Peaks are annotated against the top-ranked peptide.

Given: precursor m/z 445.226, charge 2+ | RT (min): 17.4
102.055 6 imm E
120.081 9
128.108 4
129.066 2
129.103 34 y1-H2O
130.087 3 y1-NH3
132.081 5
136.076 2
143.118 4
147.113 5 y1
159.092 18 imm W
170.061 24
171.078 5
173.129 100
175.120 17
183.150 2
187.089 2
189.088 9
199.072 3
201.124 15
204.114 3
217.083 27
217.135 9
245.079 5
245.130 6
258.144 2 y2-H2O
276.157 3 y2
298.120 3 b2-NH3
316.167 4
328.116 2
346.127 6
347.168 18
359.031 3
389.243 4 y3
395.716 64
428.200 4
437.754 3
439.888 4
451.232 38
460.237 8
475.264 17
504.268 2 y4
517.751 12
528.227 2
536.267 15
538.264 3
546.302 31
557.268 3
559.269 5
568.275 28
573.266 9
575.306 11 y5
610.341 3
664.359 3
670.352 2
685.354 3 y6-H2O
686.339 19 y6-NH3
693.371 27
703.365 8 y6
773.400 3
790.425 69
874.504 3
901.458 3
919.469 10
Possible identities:
1) WQADLEK (90%)
Chemical formula: C40H60N10O13 | Theoretical neutral mass: 888.4341 Da | Share of listed intensity explained: 15% | Cleavages seen: 6 of 6 | From protein: UvrABC system protein A (uvrA, Q72AK5) | Taxon: Nitratidesulfovibrio vulgaris | Measured neutral mass: 888.437 Da | Order taken from the database: none
Probably co-isolated: SLTDEPFAKGDR/3 at m/z 445.89, with 175.120 is y1, 201.124 is b2, 347.168 is y3, 475.264 is y4, 546.302 is y5, 693.371 is y6, 790.425 is y7, 919.469 is y8

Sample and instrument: Organisms in this study: Nitratidesulfovibrio vulgaris str. Hildenborough and Methanococcus maripaludis S2. Experimental condition: material: whole cells; medium: CCMA medium, anaerobic, 37 °C; time: stationary phase. Cleaved with trypsin. Spectra were recorded on Orbitrap Exploris 480 using HCD fragmentation.